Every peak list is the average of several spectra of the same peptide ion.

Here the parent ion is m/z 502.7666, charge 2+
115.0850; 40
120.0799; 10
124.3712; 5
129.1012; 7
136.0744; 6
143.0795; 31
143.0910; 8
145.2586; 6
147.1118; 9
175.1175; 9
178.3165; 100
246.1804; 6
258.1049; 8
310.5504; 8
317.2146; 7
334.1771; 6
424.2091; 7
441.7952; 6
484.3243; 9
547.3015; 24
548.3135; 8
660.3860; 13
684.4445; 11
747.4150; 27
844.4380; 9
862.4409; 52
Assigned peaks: 862.44 is y8, 115.09 is a2, 143.08 is b2, 747.42 is y7, 547.30 is y5, 660.39 is y6, 844.44 is y8-H2O, 147.11 is y1, 258.10 is b3, 548.31 is y5 13C, 129.10 is y1-H2O, 317.21 is y3, 246.18 is y2
Possible peptides:
  AADSIETAVK (high)
Modified residues: none
Monoisotopic mass: 1003.5186 Da
Protein match: Trigger factor (tig, P0A850)
Organism: Escherichia coli
Order taken from the database: E6-T7

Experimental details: The sample comes from Escherichia coli. Fragmentation was carried out by HCD.